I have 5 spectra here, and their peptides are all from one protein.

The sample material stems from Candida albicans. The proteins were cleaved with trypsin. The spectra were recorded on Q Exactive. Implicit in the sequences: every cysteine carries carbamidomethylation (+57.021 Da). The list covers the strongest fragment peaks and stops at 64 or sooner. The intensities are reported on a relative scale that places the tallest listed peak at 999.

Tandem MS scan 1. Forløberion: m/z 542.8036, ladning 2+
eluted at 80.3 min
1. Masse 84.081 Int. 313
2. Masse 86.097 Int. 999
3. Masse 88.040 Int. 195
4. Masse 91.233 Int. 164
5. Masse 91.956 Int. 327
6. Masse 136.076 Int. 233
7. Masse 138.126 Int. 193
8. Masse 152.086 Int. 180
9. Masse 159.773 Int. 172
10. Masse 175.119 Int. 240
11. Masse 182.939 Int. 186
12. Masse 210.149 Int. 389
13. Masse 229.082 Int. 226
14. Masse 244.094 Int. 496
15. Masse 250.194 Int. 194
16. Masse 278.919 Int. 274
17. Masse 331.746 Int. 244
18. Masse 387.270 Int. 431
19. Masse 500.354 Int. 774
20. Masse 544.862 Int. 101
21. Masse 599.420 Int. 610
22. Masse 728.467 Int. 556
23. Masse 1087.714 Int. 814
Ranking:
* [+42.0106]-ADQEVLVLR (prob. 99%)
Assigned peaks: 175.119 (y1 +R) | 387.270 (y3 +VL) | 500.354 (y4 +L) | 599.420 (y5 +V) | 728.467 (y6 +E) | 229.082 (b2 +[+42.0106]-AD) | 244.094 (internal-DQ) | 86.097 (immonium L/I) | 88.040 (immonium D)

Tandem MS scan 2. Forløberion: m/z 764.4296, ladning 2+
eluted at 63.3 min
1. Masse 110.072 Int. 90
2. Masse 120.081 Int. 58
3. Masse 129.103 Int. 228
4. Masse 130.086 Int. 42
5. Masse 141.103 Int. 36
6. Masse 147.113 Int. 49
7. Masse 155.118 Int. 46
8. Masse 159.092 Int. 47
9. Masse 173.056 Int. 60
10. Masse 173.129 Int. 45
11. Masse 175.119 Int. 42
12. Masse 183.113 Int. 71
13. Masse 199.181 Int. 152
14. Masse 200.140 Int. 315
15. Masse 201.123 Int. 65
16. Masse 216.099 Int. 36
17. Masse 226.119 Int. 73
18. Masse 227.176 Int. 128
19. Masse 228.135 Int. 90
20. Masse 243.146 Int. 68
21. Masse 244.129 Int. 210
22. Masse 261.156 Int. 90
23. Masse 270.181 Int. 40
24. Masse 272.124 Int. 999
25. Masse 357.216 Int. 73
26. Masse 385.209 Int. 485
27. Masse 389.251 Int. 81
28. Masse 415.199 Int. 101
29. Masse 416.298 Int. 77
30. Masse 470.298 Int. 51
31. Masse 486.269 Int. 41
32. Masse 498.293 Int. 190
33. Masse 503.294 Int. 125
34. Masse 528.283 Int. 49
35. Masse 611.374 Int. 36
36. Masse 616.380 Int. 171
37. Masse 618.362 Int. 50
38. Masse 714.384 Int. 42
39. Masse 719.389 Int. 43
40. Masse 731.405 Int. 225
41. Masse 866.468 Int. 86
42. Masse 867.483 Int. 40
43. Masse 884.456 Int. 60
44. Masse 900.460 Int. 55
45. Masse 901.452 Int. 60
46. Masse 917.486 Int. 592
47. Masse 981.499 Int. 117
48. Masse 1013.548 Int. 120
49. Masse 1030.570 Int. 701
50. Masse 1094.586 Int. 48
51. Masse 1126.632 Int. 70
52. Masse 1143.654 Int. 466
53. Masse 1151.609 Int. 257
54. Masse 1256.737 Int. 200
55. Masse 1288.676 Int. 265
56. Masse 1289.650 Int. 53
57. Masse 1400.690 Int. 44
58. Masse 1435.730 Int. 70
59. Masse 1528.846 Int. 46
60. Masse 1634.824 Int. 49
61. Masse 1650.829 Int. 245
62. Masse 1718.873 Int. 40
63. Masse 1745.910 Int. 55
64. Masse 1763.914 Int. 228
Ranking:
* DGVIILWDLNKNK (prob. 99%)
Assigned peaks: 147.113 (y1 +K) | 261.156 (y2 +N) | 389.251 (y3 +K) | 503.294 (y4 +N) | 616.380 (y5 +L) | 731.405 (y6 +D) | 917.486 (y7 +W) | 1030.570 (y8 +L) | 1143.654 (y9 +I) | 1256.737 (y10 +I) | 173.056 (b2 +DG) | 272.124 (b3 +V) | 385.209 (b4 +I) | 498.293 (b5 +I) | 611.374 (b6 +L) | 129.103 (y1-H2O) | 130.086 (y1-NH3) | 243.146 (y2-H2O) | 486.269 (y4-NH3) | 714.384 (y6-NH3) | 900.460 (y7-NH3) | 1013.548 (y8-NH3) | 1126.632 (y9-NH3) | 244.129 (a3) | 357.216 (a4) | 470.298 (a5) | 199.181 (internal-II-CO) | 200.140 (internal-LN-CO) | 227.176 (internal-II) | 228.135 (internal-LN) | 270.181 (internal-GVI) | 415.199 (internal-LWD) | 528.283 (internal-ILWD) | 159.092 (immonium W)

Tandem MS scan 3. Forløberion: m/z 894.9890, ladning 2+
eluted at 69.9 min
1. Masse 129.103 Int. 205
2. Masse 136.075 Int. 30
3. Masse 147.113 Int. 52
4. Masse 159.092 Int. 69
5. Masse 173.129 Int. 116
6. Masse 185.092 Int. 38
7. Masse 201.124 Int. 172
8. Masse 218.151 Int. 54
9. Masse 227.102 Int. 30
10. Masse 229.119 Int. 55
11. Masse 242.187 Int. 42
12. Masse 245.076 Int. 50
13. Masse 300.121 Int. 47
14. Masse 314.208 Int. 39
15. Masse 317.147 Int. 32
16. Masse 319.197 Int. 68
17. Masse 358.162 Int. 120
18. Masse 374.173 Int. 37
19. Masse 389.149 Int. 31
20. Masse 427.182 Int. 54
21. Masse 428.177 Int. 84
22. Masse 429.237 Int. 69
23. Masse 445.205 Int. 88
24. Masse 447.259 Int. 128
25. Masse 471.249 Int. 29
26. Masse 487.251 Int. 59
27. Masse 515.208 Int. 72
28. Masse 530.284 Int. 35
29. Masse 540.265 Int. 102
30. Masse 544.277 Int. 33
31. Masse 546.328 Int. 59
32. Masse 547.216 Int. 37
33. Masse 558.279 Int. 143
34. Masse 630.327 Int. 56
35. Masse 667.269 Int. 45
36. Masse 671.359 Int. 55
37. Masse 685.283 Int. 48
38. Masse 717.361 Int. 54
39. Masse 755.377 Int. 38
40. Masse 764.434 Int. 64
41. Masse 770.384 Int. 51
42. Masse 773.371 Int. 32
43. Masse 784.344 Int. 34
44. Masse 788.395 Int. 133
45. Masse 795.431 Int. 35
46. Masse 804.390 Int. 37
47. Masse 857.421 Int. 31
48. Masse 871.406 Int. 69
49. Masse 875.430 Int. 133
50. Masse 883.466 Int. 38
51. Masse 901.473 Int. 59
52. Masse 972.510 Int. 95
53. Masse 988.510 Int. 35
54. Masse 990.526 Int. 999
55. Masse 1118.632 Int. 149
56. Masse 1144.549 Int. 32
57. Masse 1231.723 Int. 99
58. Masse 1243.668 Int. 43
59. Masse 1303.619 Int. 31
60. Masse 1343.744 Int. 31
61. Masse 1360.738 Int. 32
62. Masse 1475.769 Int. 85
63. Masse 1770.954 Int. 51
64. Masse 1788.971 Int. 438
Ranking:
* SLLDELKPEFAVGATAK (prob. 99%)
Assigned peaks: 147.113 (y1 +K) | 218.151 (y2 +A) | 319.197 (y3 +T) | 447.259 (y5 +GA) | 546.328 (y6 +V) | 764.434 (y8 +FA) | 990.526 (y10 +PE) | 1118.632 (y11 +K) | 1231.723 (y12 +L) | 1360.738 (y13 +E) | 1475.769 (y14 +D) | 201.124 (b2 +SL) | 314.208 (b3 +L) | 429.237 (b4 +D) | 558.279 (b5 +E) | 671.359 (b6 +L) | 1243.668 (b11) | 129.103 (y1-H2O) | 972.510 (y10-H2O) | 487.251 (y10-NH3++) | 1343.744 (y13-NH3) | 540.265 (b5-H2O) | 173.129 (a2) | 530.284 (a5) | 1788.971 (precursor) | 227.102 (internal-PE) | 229.119 (internal-LD) | 242.187 (internal-LK) | 245.076 (internal-DE) | 358.162 (internal-LDE) | 374.173 (internal-PEF) | 471.249 (internal-LLDE) | 544.277 (internal-PEFAV)

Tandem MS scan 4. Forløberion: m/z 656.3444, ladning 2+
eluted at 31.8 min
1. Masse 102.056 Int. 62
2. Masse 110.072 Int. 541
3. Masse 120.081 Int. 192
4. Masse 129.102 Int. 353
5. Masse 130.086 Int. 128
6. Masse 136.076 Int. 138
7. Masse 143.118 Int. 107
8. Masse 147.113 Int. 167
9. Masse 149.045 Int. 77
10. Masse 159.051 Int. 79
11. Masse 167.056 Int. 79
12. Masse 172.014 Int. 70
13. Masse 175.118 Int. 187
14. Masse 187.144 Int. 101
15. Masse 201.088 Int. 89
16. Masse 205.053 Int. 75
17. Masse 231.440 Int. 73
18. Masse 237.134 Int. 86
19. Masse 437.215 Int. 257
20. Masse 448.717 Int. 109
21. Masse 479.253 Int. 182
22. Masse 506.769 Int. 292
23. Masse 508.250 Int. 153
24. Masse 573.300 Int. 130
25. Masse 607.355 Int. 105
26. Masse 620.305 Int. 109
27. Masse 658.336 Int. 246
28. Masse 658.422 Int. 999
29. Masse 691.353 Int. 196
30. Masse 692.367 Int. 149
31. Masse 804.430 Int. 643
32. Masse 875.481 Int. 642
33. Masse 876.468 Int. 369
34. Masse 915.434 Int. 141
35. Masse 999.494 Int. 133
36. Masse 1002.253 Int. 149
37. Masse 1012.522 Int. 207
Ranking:
* AEVHALAFSPNR (prob. 99%)
Assigned peaks: 175.118 (y1 +R) | 620.305 (y5) | 691.353 (y6 +A) | 804.430 (y7 +L) | 875.481 (y8 +A) | 1012.522 (y9 +H) | 506.769 (y9++) | 201.088 (b2 +AE) | 437.215 (b4 +VH) | 508.250 (b5 +A) | 692.367 (b7 +LA) | 237.134 (internal-VH) | 102.056 (immonium E) | 110.072 (immonium H) | 120.081 (immonium F)

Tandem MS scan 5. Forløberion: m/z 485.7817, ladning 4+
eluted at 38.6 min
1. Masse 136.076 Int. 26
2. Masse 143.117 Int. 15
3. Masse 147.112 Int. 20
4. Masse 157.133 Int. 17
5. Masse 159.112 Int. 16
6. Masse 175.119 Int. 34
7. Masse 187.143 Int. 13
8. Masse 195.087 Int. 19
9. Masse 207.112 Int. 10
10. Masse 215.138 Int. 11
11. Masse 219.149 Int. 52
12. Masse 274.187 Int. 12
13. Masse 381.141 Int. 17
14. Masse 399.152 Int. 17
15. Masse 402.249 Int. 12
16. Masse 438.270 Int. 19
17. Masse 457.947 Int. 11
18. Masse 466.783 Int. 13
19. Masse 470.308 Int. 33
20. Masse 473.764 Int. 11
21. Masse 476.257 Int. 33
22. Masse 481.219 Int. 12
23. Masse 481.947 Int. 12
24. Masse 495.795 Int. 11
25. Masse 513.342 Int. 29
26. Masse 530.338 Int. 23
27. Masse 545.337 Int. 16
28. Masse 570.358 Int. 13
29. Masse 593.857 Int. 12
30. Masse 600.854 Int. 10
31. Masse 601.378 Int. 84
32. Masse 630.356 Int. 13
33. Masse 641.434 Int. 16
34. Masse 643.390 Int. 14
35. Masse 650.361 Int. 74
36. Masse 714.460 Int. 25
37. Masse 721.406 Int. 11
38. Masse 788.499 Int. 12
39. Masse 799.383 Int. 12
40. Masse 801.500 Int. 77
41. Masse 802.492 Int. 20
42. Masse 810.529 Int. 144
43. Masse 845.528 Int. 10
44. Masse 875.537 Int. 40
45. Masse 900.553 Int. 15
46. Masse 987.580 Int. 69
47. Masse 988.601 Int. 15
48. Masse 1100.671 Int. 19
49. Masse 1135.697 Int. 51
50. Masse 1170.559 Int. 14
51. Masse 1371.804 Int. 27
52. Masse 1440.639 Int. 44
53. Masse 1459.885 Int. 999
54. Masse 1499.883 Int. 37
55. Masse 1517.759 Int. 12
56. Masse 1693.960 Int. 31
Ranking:
* FVGHKGDVLSVSIAKNLR (prob. 99%)
Assigned peaks: 175.119 (y1 +R) | 402.249 (y3 +NL) | 530.338 (y4 +K) | 601.378 (y5 +A) | 714.460 (y6 +I) | 801.500 (y7 +S) | 900.553 (y8 +V) | 987.580 (y9 +S) | 1100.671 (y10 +L) | 1371.804 (y13 +GDV) | 1499.883 (y14 +K) | 1693.960 (y16 +GH) | 219.149 (a2)

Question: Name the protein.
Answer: Small ribosomal subunit protein RACK1 (ASC1, P83774).

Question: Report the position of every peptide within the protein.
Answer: ADQEVLVLR (2-10), FVGHKGDVLSVSIAKNLR (104-121), DGVIILWDLNKNK (214-226), AEVHALAFSPNR (235-246), SLLDELKPEFAVGATAK (266-282).

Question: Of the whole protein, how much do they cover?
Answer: 22% of the protein: 69 of 317 residues.